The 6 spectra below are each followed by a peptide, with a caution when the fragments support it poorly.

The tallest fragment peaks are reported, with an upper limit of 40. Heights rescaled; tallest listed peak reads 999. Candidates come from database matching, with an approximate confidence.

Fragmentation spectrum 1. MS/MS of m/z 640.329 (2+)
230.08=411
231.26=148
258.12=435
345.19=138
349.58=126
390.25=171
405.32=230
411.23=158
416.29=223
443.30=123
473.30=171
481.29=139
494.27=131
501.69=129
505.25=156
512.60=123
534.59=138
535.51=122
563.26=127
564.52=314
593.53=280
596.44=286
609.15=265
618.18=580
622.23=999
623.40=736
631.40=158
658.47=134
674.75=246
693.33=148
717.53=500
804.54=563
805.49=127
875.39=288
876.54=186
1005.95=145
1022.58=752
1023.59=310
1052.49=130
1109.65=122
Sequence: [+57.0215]-SIFASPESVTGK
Est. probability: 25%
Measured neutral mass: 1278.643 Da
Peak labels: 258.12 is b2, 405.32 is b3, 473.30 is y5-H2O, 563.26 is b5, 631.40 is p-H2O²⁺, 717.53 is y7, 804.54 is y8, 805.49 is y8 isotope, 876.54 is b8, 1022.58 is y10, 1023.59 is y10 isotope

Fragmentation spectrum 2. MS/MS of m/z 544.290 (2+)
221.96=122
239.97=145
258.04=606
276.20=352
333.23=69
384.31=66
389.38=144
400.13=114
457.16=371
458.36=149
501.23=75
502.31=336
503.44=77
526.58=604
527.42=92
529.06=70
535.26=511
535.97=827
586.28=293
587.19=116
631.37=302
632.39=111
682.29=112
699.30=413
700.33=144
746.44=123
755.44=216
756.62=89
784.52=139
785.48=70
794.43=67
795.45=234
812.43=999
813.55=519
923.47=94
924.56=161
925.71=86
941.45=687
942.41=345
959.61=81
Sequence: [+57.0215]-QRDELIEK
Est. probability: 65%
Measured neutral mass: 1086.565 Da
Peak labels: 276.20 is y2, 389.38 is y3, 457.16 is b3, 458.36 is b3 isotope, 502.31 is y4, 503.44 is y4 isotope, 535.26 is p-H2O²⁺, 586.28 is b4, 587.19 is b4 isotope, 631.37 is y5, 632.39 is y5 isotope, 682.29 is b5-NH3, 699.30 is b5, 700.33 is b5 isotope, 746.44 is y6, 794.43 is b6-H2O, 795.45 is b6-NH3, 812.43 is b6, 813.55 is b6 isotope, 923.47 is b7-H2O, 941.45 is b7, 942.41 is b7 isotope

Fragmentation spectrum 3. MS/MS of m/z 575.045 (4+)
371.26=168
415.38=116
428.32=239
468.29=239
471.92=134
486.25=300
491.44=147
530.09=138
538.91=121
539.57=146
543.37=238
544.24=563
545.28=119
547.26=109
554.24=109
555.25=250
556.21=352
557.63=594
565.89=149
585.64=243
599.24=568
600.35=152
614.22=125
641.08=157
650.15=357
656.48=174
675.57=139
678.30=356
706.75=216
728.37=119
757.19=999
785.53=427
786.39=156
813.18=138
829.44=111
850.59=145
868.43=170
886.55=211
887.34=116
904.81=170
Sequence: unassigned
Measured neutral mass: 2296.151 Da

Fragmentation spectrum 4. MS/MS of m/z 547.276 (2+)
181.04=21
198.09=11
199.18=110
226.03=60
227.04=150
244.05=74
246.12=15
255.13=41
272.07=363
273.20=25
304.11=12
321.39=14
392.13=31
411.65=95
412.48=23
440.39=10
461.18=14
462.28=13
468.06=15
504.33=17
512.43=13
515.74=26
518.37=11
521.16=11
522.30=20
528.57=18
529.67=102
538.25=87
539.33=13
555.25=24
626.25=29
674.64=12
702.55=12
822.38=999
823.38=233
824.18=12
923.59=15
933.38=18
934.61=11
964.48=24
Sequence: [+57.0215]-LTPVAYGC[+57.0215]R
Est. probability: 85%
Calculated mass: 1092.5386 Da | Measured neutral mass: 1092.537 Da
Peak labels: 244.05 is a2, 255.13 is b2-NH3, 272.07 is b2, 392.13 is y3, 411.65 is y7²⁺, 538.25 is p-H2O²⁺, 555.25 is y4, 626.25 is y5, 822.38 is y7, 823.38 is y7 isotope

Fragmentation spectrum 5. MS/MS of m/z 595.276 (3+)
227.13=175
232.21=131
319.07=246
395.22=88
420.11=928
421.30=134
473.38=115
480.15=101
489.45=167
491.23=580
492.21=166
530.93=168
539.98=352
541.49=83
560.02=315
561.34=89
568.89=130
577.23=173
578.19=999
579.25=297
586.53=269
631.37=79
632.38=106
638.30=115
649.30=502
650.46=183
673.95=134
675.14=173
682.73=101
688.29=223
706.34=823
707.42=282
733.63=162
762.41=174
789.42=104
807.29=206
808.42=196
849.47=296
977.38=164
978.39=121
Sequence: [+57.0215]-SRTGSESSQTGASATSGR
Est. probability: 65%
Measured neutral mass: 1782.806 Da
Peak labels: 232.21 is y2, 319.07 is y3, 420.11 is y4, 421.30 is y4 isotope, 480.15 is b9-H2O²⁺, 489.45 is b9²⁺, 491.23 is y5, 492.21 is y5 isotope, 530.93 is b10-H2O²⁺, 539.98 is b10²⁺, 578.19 is y6, 579.25 is y6 isotope, 631.37 is y7-H2O, 638.30 is b13-H2O²⁺, 649.30 is y7, 650.46 is y7 isotope, 673.95 is b14-H2O²⁺, 675.14 is b6, 682.73 is b14²⁺ or y15-H2O²⁺, 688.29 is y8-H2O, 706.34 is y8, 707.42 is y8 isotope, 733.63 is b15²⁺ or y16-H2O²⁺, 762.41 is b7, 807.29 is y9, 849.47 is b8, 977.38 is b9, 978.39 is b9 isotope

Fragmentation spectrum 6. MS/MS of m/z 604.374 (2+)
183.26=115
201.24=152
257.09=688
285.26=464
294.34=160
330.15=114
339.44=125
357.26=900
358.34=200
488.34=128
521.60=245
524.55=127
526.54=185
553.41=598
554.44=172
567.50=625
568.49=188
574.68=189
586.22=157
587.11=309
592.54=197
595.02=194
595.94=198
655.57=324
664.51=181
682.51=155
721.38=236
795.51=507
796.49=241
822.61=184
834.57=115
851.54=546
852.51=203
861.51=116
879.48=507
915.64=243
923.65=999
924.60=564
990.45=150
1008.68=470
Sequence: [+57.0215]-NIKLEPVPLK
Est. probability: 70%
Measured neutral mass: 1206.733 Da
Peak labels: 257.09 is a2, 285.26 is b2, 357.26 is y3, 358.34 is y3 isotope, 553.41 is y5, 554.44 is y5 isotope, 655.57 is b5, 664.51 is y6-H2O, 682.51 is y6, 795.51 is y7, 796.49 is y7 isotope, 834.57 is b7-NH3, 851.54 is b7, 852.51 is b7 isotope, 923.65 is y8, 924.60 is y8 isotope

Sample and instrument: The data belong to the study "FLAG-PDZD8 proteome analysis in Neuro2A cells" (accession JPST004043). The biological source of the sample is Mus musculus. Proteins were cut into peptides with trypsin. Spectra were acquired on LTQ Orbitrap. Fragment m/z values are accurate only to about 0.5.